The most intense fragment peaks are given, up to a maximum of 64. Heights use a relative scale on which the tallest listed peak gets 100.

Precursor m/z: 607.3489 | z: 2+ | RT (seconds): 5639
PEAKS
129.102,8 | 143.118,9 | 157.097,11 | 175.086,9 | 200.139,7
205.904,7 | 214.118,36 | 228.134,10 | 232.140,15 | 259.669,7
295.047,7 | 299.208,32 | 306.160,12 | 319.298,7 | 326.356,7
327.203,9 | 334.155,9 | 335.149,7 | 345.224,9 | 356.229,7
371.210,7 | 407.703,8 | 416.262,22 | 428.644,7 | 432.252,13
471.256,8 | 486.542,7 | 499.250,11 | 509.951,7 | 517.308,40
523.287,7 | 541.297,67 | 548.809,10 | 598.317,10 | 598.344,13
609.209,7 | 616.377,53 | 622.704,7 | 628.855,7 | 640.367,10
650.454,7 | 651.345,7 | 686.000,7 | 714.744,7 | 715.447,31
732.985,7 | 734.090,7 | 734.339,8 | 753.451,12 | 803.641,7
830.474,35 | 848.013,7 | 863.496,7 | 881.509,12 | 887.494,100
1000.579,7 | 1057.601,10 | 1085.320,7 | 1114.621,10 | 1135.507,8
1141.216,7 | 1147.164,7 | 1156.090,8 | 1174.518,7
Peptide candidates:
  VGGLGDVVTALGR | secure, 99%
Monoisotopic mass: 1212.6826 Da
Cleavages seen: 11 of 12
Neutral mass: 1212.683 Da
Fragment assignments:
mz,ion
887.494,y9
616.377,y6
517.308,y5
214.118,b3
830.474,y8
299.208,a4
715.447,y7
416.262,y4
232.140,y2
598.344,p-H2O^2+
499.250,b6
157.097,b2
228.134,int. GGL
548.809,y12-H2O^2+
1057.601,y11
598.317,b7
1114.621,y12
345.224,y3
327.203,b4
129.102,a2
471.256,a6
1000.579,y10

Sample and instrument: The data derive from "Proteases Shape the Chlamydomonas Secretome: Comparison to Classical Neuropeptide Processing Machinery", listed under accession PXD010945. Sample species: Chlamydomonas reinhardtii. Soluble secretome of mating Chlamydomonas reinhardtii gametes (plus and minus mixed) was analysed to find proteases and cleaved extracellular matrix proteins such as pherophorins. Proteins were fractionated by SDS-PAGE gel slices and identified by LC-MS/MS. Runs are replicate secretome preparations without a comparison between conditions. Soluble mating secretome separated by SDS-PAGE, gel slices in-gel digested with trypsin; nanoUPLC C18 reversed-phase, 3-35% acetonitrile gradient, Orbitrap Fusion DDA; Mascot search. The sample: material: soluble secretome of mating gametes; extract: SDS-PAGE gel slice, tryptic digest. Digested with trypsin. Acquired on Orbitrap Fusion.